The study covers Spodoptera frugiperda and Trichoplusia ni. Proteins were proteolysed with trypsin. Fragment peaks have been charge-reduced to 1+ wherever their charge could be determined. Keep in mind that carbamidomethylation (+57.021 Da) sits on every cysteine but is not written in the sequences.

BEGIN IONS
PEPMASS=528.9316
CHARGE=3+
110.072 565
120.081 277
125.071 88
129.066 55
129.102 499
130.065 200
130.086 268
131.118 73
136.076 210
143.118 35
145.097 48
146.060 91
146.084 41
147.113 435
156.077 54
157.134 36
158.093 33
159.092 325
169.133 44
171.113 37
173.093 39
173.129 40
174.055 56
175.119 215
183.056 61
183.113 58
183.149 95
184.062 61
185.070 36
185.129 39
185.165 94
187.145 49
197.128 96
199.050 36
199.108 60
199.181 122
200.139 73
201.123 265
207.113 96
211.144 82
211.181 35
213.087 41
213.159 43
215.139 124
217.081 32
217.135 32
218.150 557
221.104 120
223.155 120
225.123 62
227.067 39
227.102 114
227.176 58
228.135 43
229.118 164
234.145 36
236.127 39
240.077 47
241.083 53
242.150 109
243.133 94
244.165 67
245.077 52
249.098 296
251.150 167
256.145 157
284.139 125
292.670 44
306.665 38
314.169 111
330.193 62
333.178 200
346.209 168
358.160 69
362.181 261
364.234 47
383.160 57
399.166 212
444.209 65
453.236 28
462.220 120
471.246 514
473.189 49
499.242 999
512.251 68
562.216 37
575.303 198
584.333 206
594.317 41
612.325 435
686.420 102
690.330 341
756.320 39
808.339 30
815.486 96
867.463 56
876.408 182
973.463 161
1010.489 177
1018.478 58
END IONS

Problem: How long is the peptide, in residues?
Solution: The peptide is 13 residues long.

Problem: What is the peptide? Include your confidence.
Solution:
1. [Gln->pyro-Glu]-QHLHLPWDLEDAK	99%

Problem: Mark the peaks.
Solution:
110.072	imm H
129.102	y(1)-H2O
130.086	y(1)-NH3
147.113	y(1)
159.092	imm W
183.149	internal-LP-CO
200.139	y(2)-H2O
201.123	y(2)-NH3
211.144	internal-LP
215.139	internal-LE-CO
217.081	internal-ED-CO
218.150	y(2)
221.104	a(2)
223.155	internal-HL-CO
225.123	internal-LE-H2O
227.067	internal-ED-H2O
229.118	internal-DL
243.133	internal-LE
245.077	internal-ED
249.098	b(2)
251.150	internal-HL
256.145	internal-PW-CO
284.139	internal-PW
306.665	b(5) 2+
333.178	y(3)
358.160	internal-DLE
362.181	b(3)
364.234	internal-LHL
399.166	internal-PWD
444.209	y(4)-H2O
462.220	y(4)
471.246	a(4)
473.189	internal-DLED
499.242	b(4)
512.251	internal-LPWD
575.303	y(5)
584.333	a(5)
594.317	b(5)-H2O
612.325	b(5)
690.330	y(6)
756.320	internal-PWDLED
876.408	y(7)
973.463	y(8)
1010.489	b(8)